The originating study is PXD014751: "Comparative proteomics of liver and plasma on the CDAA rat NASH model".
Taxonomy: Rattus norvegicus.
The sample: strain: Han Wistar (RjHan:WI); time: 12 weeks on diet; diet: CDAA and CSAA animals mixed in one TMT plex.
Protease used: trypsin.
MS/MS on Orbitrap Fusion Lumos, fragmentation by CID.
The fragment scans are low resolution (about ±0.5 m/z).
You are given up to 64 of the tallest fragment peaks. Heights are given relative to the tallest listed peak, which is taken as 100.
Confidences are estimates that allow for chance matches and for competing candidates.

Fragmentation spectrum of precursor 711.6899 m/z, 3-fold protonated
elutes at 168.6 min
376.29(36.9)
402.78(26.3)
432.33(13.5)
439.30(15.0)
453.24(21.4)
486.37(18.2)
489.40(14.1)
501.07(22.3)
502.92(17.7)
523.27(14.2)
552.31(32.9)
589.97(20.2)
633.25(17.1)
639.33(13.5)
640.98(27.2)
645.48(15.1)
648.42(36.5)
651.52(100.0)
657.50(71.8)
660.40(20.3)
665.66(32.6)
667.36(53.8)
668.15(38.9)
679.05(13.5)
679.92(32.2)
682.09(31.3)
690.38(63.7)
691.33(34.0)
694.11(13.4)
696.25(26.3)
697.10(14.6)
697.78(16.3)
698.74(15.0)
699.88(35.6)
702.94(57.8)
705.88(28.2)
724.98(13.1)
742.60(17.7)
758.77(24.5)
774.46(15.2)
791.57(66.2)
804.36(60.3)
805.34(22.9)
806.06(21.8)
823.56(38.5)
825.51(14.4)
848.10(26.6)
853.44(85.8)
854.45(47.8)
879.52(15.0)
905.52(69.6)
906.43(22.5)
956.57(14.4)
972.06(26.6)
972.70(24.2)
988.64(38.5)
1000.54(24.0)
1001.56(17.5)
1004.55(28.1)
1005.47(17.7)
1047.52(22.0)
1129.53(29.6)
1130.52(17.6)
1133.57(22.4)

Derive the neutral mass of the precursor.
2132.048 Da [(m/z − 1.00728) × 3].

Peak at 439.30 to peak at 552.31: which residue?
The gap equals 113.01 and corresponds to leucine or isoleucine (L/I), which has a residue mass of 113.08.

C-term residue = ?
Tyrosine (Y)

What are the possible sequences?
(tmt)-GAGAFGYFEVTHDITRY
Assignment confidence: 0.99
Runners-up: none

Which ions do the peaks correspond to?
402.78 is y6^2, 439.30 is y3, 453.24 is y7^2, 486.37 is b4, 501.07 is b8^2 or y12^3, 502.92 is y8^2, 552.31 is y4, 640.98 is y10^2, 651.52 is b16^3, 665.66 is b11^2, 667.36 is y5, 690.38 is b6, 691.33 is b6 M+1, 705.88 is prec-H2O^3, 724.98 is b12-H2O^2, 791.57 is b13^2, 804.36 is y6, 805.34 is y6 M+1, 848.10 is b14^2, 853.44 is b7, 854.45 is b7 M+1, 905.52 is y7, 906.43 is y7 M+1, 1000.54 is b8, 1001.56 is b8 M+1, 1004.55 is y8, 1005.47 is y8 M+1, 1129.53 is b9, 1130.52 is b9 M+1, 1133.57 is y9